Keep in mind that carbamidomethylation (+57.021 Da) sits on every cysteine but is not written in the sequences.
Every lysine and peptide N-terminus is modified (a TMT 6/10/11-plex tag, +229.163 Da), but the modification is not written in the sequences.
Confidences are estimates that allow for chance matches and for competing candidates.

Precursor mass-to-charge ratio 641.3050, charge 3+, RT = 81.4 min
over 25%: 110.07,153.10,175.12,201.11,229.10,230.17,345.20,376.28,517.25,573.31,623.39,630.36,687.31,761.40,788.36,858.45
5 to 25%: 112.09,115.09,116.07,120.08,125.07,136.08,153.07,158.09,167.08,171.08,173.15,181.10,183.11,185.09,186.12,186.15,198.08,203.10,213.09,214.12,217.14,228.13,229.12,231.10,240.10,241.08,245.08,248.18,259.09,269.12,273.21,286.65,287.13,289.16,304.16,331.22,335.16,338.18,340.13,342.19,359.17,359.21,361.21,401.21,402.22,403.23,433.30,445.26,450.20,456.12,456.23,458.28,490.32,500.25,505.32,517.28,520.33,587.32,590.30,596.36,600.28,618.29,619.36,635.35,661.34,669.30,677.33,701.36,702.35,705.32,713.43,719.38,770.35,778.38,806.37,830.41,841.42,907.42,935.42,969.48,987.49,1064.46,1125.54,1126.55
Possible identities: {"N(+0.98)GDTSTEEPMLNVQ(+0.98)R": "99%"}
Monoisotopic mass: 1920.8938 Da
Error: -0.3 ppm
Intensity explained: 60%
Organism: Homo sapiens
Fragment matches: 112.09 [imm. R-NH3], 158.09 [y1-NH3], 175.12 [y1], 186.12 [NV-CO internal], 201.11 [PM-CO internal], 203.10 [TE-CO internal], 213.09 [TE-H2O internal], 214.12 [NV internal], 228.13 [LN internal], 229.10 [PM internal], 229.12 [VQ(+0.98) internal], 230.17 [whole tag], 231.10 [TE internal], 241.08 [EE-H2O internal], 259.09 [EE internal], 287.13 [y2-NH3], 304.16 [y2], 342.19 [PML internal], 345.20 [b1], 359.17 [MLN internal], 402.22 [b2], 403.23 [y3], 456.23 [PMLN internal], 500.25 [y4-NH3], 517.25 [b3], 517.28 [y4], 590.30 [a4], 600.28 [b4-H2O], 618.29 [b4], 630.36 [y5], 677.33 [a5], 687.31 [b5-H2O], 705.32 [b5], 761.40 [y6], 778.38 [a6], 788.36 [b6-H2O], 806.37 [b6], 841.42 [y7-NH3], 858.45 [y7], 907.42 [a7], 935.42 [b7], 969.48 [y8-H2O], 987.49 [y8], 1064.46 [b8]

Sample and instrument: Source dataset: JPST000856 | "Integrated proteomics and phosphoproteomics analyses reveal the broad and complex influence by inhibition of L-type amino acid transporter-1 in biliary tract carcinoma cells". The sample was sourced from Homo sapiens. Protein digestion was performed with trypsin. Mass spectrometer used: Q Exactive.